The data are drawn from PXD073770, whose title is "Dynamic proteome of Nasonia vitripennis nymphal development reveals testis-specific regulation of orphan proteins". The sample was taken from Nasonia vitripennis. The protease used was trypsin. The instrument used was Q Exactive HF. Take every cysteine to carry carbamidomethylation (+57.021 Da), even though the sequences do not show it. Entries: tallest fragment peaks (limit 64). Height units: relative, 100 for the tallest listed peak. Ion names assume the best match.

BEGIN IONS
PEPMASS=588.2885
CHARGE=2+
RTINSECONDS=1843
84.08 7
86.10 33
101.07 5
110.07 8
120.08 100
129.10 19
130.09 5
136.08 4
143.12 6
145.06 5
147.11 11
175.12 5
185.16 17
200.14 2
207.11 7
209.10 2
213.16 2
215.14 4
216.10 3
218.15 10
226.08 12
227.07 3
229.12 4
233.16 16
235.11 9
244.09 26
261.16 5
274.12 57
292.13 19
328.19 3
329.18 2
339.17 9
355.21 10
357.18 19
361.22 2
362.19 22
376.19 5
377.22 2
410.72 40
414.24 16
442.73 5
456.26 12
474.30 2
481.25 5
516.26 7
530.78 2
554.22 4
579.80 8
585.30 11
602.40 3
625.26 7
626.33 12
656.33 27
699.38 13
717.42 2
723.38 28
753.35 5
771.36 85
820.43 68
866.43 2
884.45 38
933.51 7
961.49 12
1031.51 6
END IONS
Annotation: [(147.11, "y1"), (218.15, "y2"), (355.21, "y3"), (456.26, "y4"), (585.30, "y5"), (656.33, "y6"), (771.36, "y7"), (884.45, "y8"), (442.73, "y8++"), (1031.51, "y9"), (516.26, "y9++"), (145.06, "b2"), (292.13, "b3"), (129.10, "y1-H2O"), (130.09, "y1-NH3"), (200.14, "y2-H2O"), (753.35, "y7-H2O"), (866.43, "y8-H2O"), (274.12, "b3-H2O"), (207.11, "int SF-CO"), (209.10, "int HA"), (229.12, "int LD"), (233.16, "int FL-CO"), (235.11, "int SF"), (261.16, "int FL"), (376.19, "int FLD"), (84.08, "imm(K-NH3)"), (86.10, "imm(L/I)"), (110.07, "imm(H)"), (120.08, "imm(F)")]
Shortlist:
1. GSFLDAETHAK (99%)
Chemical formula: C51H78N14O18
Calculated monoisotopic mass: 1174.5619 Da
Mass error: +0.5 ppm
Bonds covered: 9 of 10
Protein match: Uncharacterized protein (A0A7M7HIQ2)
Protein's organism: Nasonia vitripennis
Measured neutral mass: 1174.562 Da
Probably mixed in: QDLPPPDAAPR (2+), giving y1 175.12, b2 244.09, b3 357.18, y4 414.24, y6 626.33, y7 723.38, y8 820.43